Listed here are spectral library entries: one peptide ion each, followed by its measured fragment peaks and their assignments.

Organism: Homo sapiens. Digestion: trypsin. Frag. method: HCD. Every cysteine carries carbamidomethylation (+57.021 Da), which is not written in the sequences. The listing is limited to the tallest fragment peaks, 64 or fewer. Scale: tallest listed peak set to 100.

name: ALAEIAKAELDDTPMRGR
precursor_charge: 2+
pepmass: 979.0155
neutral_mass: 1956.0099
peak_mz: [1800.920, 1782.909, 1725.885, 1459.732, 1442.710, 1388.695, 1260.600, 1243.576, 1240.643, 1189.564, 1172.538, 1125.615, 1060.521, 1010.588, 970.506, 970.011, 969.466, 961.502, 957.003, 948.999, 947.436, 930.412, 900.963, 897.506, 886.953, 851.434, 832.410, 815.386, 814.400, 788.384, 786.913, 770.385, 768.462, 750.452, 743.356, 730.369, 717.382, 700.356, 699.372, 697.425, 694.851, 676.309, 673.359, 672.320, 628.331, 617.324, 616.335, 599.308, 569.329, 561.282, 498.293, 470.298, 459.304, 456.246, 385.208, 357.213, 314.171, 283.144, 256.165, 232.140, 201.087, 185.128, 175.119, 157.108]
h: [3, 2, 3, 3, 3, 2, 6, 5, 46, 3, 2, 34, 8, 5, 69, 39, 2, 8, 20, 7, 3, 2, 7, 14, 4, 3, 55, 5, 4, 3, 16, 7, 13, 3, 3, 5, 100, 5, 3, 4, 5, 4, 6, 3, 3, 2, 10, 2, 10, 7, 9, 5, 6, 6, 17, 2, 4, 2, 5, 10, 3, 4, 10, 2]
assignment: [null, "b17", "b16", "y13", "y13-NH3", "y12", "y11", "y11-NH3", "b12", "y10", "y10-NH3", "b11", "y9", "b10", "precursor-NH3^2", "precursor-H2O^2", null, null, null, null, "y8", "y8-NH3", null, "b9", "y16^2", "y15^2", "y7", "y7-NH3", "y7-H2O", null, "y14^2", null, "b8", "b8-H2O", null, "y13^2", "y6", "y6-NH3", "y6-H2O", "b7", "y12^2", null, null, null, null, null, "y5", "y5-NH3", "b6", null, "b5", "a5", null, null, "b4", "a4", "internal LAE", null, "b3", "y2", "internal AE", "b2", "y1", "y1-H2O"]
Est. probability: 99%

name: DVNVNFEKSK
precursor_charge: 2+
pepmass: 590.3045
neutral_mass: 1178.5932
peak_mz: [1076.494, 965.510, 948.480, 910.417, 851.468, 800.390, 799.384, 771.339, 752.395, 747.357, 735.363, 678.290, 638.354, 618.312, 581.792, 566.915, 538.275, 537.181, 532.795, 508.968, 507.268, 485.914, 483.257, 475.237, 474.742, 434.200, 428.213, 400.698, 391.163, 378.142, 374.241, 362.240, 329.146, 280.166, 271.140, 261.156, 258.145, 245.077, 243.133, 241.081, 234.145, 229.118, 227.176, 226.119, 215.139, 215.103, 214.119, 204.134, 201.124, 199.181, 187.143, 187.108, 186.124, 183.113, 169.098, 159.113, 147.113, 136.076, 132.077, 130.086, 129.103, 120.081, 112.076, 102.056]
h: [14, 32, 8, 36, 17, 23, 8, 10, 45, 19, 5, 9, 14, 9, 6, 7, 5, 5, 6, 8, 12, 4, 26, 5, 5, 5, 5, 12, 5, 7, 8, 8, 38, 21, 26, 19, 6, 5, 7, 6, 11, 5, 5, 8, 5, 33, 13, 5, 12, 13, 11, 100, 20, 5, 7, 6, 26, 17, 20, 12, 35, 7, 24, 9]
assignment: [null, "y8", "y8-NH3", null, "y7", null, null, null, "y6", null, "y6-NH3", null, "y5", null, "precursor-NH3^2", null, null, null, "y9^2", null, null, null, "y8^2", null, "y8-NH3^2", null, "b4", null, "internal NFE", null, null, "y3", "b3", null, null, null, "internal EK", null, null, null, "y2", null, null, null, null, "b2", "internal VN", null, null, null, null, "a2", "internal VN-CO", null, null, null, "y1", null, null, "y1-NH3", "y1-H2O", "immonium F", null, "immonium E"]
Est. probability: 99%

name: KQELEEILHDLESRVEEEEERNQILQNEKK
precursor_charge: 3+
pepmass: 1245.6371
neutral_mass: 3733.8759
peak_mz: [1926.036, 1804.923, 1804.377, 1802.929, 1795.388, 1739.866, 1730.852, 1712.840, 1675.342, 1666.839, 1618.811, 1609.292, 1554.281, 1545.272, 1525.824, 1524.796, 1491.891, 1488.734, 1477.762, 1442.685, 1433.221, 1403.664, 1402.655, 1399.761, 1376.682, 1308.146, 1270.714, 1261.627, 1250.635, 1247.270, 1239.965, 1239.638, 1239.328, 1235.628, 1233.959, 1233.608, 1233.099, 1230.647, 1225.952, 1221.622, 1202.940, 1196.936, 1191.259, 1168.569, 1160.581, 1160.258, 1153.222, 1147.882, 1129.572, 1120.604, 983.546, 893.957, 870.457, 857.010, 856.916, 829.426, 759.439, 757.376, 646.354, 628.330, 566.428, 518.294, 386.204, 275.208]
h: [5, 4, 3, 5, 3, 8, 10, 4, 6, 6, 6, 4, 8, 6, 3, 3, 4, 4, 7, 3, 11, 4, 3, 4, 13, 6, 3, 4, 21, 7, 100, 35, 3, 19, 9, 6, 4, 3, 4, 4, 28, 40, 5, 6, 9, 3, 13, 3, 10, 6, 8, 4, 7, 5, 4, 3, 5, 5, 4, 6, 9, 4, 4, 9]
assignment: [null, null, null, "b15-NH3", "y29-NH3^2", "y28^2", "b28^2", null, "y27^2", "y27-NH3^2", "y26^2", "b26^2", "y25^2", "b25^2", null, null, null, "b24^2", "b12", null, "y23^2", null, null, "y11", "y22^2", "y21^2", "y10", null, "y20^2", null, "precursor-NH3^3", "precursor-H2O^3", null, "b10", null, "b20^2 iso1", "b20^2", null, null, null, "y29^3", null, null, "b19^2", null, null, null, null, "y18^2", "b9", "b8", "y14^2", "b7", null, null, "y13^2", "y6", "b6", "y5", "b5", null, "y4", "b3", "y2"]
Est. probability: 99%

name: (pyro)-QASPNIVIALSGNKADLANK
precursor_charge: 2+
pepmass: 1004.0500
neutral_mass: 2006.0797
peak_mz: [1656.265, 1562.840, 1413.808, 1314.746, 1312.147, 1310.650, 1297.737, 1201.661, 1184.642, 1130.620, 1017.537, 995.539, 995.053, 930.494, 913.506, 877.475, 871.455, 870.477, 870.005, 869.499, 855.448, 847.430, 806.442, 768.431, 757.389, 707.409, 693.358, 686.353, 676.336, 657.873, 631.343, 618.323, 594.386, 594.290, 577.263, 566.296, 560.307, 549.273, 489.280, 481.205, 467.176, 453.211, 445.278, 428.227, 426.237, 424.259, 412.183, 403.763, 332.194, 332.110, 325.189, 310.178, 299.137, 297.194, 289.163, 272.161, 261.157, 254.151, 217.082, 212.104, 175.119, 147.113, 136.076, 129.103]
h: [3, 4, 29, 33, 3, 3, 3, 42, 3, 24, 27, 10, 3, 12, 3, 7, 3, 7, 13, 9, 13, 3, 15, 9, 4, 4, 42, 3, 7, 4, 8, 3, 3, 100, 4, 20, 7, 8, 8, 34, 4, 3, 10, 3, 3, 7, 3, 3, 4, 15, 8, 3, 3, 8, 3, 3, 14, 6, 4, 23, 4, 9, 8, 15]
assignment: [null, null, "y14", "y13", null, null, null, "y12", null, "y11", "y10", "precursor-NH3^2", "precursor-H2O^2", null, null, "b9", null, null, "y17^2 iso1", "y17^2", null, null, "b8", null, null, "y14^2", "b7", null, "b7-NH3", "y13^2", "y6", null, null, "b6", "b6-NH3", "a6", "y5", null, null, "b5", null, "a5", "y4", null, null, "internal PNIV", null, null, "y3", null, "internal PNI", null, "internal SPN", null, null, "internal ALS", "y2", "internal ALS-H2O", null, "internal PN", null, "y1", null, "y1-H2O"]
Est. probability: 99%

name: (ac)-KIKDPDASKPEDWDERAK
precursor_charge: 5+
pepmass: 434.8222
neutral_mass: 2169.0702
peak_mz: [1145.525, 643.235, 637.315, 633.311, 618.321, 583.304, 573.266, 548.928, 548.595, 542.928, 527.321, 516.241, 504.258, 503.297, 477.902, 476.231, 475.983, 471.729, 470.225, 411.947, 411.698, 402.704, 382.848, 371.230, 370.205, 342.149, 321.080, 314.007, 313.196, 312.129, 309.138, 308.142, 307.139, 291.128, 290.131, 289.129, 276.157, 264.164, 260.197, 258.145, 257.134, 252.151, 243.146, 242.186, 227.103, 216.135, 213.087, 207.113, 205.102, 199.108, 197.129, 187.091, 159.092, 159.077, 147.113, 143.118, 136.076, 130.087, 130.066, 129.103, 120.081, 112.076, 109.102, 102.056]
h: [2, 1, 2, 3, 2, 1, 11, 2, 2, 2, 10, 2, 1, 3, 3, 2, 3, 1, 2, 2, 2, 3, 2, 1, 3, 5, 2, 2, 100, 1, 20, 30, 9, 9, 15, 4, 1, 7, 1, 3, 10, 10, 7, 7, 1, 2, 2, 5, 12, 2, 1, 1, 6, 2, 5, 4, 3, 3, 3, 15, 3, 11, 2, 2]
assignment: ["y9", "internal PEDWD", "y10^2", null, "y5", null, "y9^2", "y14^3 iso1", "y14^3", null, "b4", "y13^3", null, "y4", "y12^3", null, null, null, "internal KPED", null, null, "y6^2", null, null, "b6^2", null, null, null, null, null, null, null, null, null, null, null, null, "b4^2", null, null, null, "y4^2", "y4-H2O^2", null, null, null, null, null, null, null, null, null, "immonium W", null, "y1", "a1", null, "y1-NH3", null, "y1-H2O", null, null, null, "immonium E"]
Est. probability: 95%